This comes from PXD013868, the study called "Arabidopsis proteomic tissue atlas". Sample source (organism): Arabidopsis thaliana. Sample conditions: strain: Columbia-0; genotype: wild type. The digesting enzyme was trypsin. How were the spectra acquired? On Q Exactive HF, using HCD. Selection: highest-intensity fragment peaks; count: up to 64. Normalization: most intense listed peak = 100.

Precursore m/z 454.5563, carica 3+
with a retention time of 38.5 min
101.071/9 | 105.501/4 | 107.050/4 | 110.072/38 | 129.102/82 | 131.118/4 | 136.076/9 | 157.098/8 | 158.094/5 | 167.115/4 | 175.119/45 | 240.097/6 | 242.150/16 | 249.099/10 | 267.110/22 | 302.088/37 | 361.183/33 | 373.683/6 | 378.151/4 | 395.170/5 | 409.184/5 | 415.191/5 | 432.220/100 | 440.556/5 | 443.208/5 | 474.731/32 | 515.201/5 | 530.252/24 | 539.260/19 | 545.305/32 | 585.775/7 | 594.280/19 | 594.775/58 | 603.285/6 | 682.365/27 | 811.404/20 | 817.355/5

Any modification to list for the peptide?
Yes - carbamylation on the N-terminus.

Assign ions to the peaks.
175.119 = y1, 361.183 = y3, 432.220 = y4, 545.305 = y5, 682.365 = y6, 811.404 = y7, 474.731 = y8(2+), 539.260 = y9(2+), 603.285 = y10(2+), 157.098 = b1, 817.355 = b6, 409.184 = b6(2+), 594.280 = b10(2+), 158.094 = y1-NH3, 415.191 = y4-NH3, 530.252 = y9-H2O(2+), 594.775 = y10-NH3(2+), 129.102 = a1, 242.150 = int. IAG, 249.099 = int. EH-H2O, 267.110 = int. EH, 395.170 = int. QEH, 101.071 = imm(Q), 110.072 = imm(H)

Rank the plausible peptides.
[Carbamyl]-LQEHEHIAGER
Confidence in the match: probable